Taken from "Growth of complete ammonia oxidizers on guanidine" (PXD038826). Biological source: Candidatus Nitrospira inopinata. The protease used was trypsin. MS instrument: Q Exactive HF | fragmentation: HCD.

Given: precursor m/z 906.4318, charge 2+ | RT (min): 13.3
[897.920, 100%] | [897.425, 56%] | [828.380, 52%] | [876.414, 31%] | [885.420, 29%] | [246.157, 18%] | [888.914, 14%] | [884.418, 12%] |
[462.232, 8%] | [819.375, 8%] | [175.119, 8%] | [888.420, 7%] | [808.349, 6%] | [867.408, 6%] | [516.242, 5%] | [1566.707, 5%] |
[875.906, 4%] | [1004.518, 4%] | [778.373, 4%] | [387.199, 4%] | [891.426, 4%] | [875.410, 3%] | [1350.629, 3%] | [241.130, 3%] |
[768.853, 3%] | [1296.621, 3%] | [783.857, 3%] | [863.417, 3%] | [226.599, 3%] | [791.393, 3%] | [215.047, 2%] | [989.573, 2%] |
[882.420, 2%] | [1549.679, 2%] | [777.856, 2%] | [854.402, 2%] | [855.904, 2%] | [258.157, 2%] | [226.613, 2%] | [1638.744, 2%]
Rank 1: TREEYEGRLSESEAR 0.99
Molecular formula: C73H118N24O30; Precursor mass error: +2.5 ppm; Matched intensity: 57%; Protein's organism: Candidatus Nitrospira; Order taken from the database: Y5-E6, G7-R8, L9-E11, S12-E13
Fragment annotation: y1 = 175.119 | b2-NH3 = 241.130 | y2 = 246.157 | b2 = 258.157 | b3 = 387.199 | y4 = 462.232 | b4 = 516.242 | y13-H2O²⁺ = 768.853 | y13²⁺ = 777.856 | b13²⁺ = 783.857 | y7 = 791.393 | b6 = 808.349 | b14²⁺ = 819.375 | y14²⁺ = 855.904 | parent-H2O²⁺ = 897.425 | parent-NH3²⁺ = 897.920 | y9 = 1004.518 | y11 = 1296.621 | b11 = 1350.629 | b13-NH3 = 1549.679 | b13 = 1566.707